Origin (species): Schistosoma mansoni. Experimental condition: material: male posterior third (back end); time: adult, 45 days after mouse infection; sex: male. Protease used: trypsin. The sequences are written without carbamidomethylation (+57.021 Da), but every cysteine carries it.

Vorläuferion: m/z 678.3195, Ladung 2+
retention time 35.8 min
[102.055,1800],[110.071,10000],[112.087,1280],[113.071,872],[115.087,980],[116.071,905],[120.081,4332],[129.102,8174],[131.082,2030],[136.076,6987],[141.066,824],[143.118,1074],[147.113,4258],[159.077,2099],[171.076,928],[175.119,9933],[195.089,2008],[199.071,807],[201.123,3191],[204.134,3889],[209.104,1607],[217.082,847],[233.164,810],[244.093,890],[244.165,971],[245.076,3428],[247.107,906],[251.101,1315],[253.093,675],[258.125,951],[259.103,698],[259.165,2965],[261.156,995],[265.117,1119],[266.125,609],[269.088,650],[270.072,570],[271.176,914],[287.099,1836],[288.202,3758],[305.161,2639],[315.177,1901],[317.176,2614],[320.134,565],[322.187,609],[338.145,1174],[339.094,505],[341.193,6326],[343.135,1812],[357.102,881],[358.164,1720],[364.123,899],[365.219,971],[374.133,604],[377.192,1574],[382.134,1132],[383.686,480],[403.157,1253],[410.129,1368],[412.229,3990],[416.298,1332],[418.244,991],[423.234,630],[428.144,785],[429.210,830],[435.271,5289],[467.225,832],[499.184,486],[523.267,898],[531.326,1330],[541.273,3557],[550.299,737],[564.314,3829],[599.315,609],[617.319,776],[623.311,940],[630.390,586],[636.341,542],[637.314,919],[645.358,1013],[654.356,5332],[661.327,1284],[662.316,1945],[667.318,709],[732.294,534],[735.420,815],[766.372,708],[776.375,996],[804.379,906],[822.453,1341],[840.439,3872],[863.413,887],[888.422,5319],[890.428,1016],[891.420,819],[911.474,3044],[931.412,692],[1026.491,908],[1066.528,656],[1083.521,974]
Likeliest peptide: ASNGDAWLEAHGK
Probability correct: 0.99
Lower-ranked matches: n/a
PTMs: none | Chemical formula: C58H86N18O20 | Precursor error: -1.6 ppm | Explained intensity: 38% | Bond coverage: 11 of 12 | Protein: Putative heat shock protein 70 (Hsp70) (A0A3Q0KK62) | Location: 124-136 | Measured neutral mass: 1354.624 Da | Order not fixed by the main ion series: A1-S2
Fragment assignments: {"imm H": 110.07, "y(1)-H2O": 129.10, "y(3)": 341.19, "y(6)": 654.36, "y(1)": 147.11, "y(4)": 412.23, "y(2)": 204.13, "y(7)": 840.44, "y(5)": 541.27, "y(8)": 911.47, "b(2)": 159.08, "a(2)": 131.08, "NGD internal": 287.10, "imm E": 102.06, "EAH internal": 338.15, "y(10)": 1083.52, "y(9)": 1026.49, "y(5)-H2O": 523.27, "GDA internal": 244.09, "WLE internal": 429.21, "b(2)-H2O": 141.07, "b(5)-NH3": 428.14, "SNG internal": 259.10, "AHG internal": 266.13, "SNGD internal": 374.13, "EAH-H2O internal": 320.13, "y(6)-H2O": 636.34}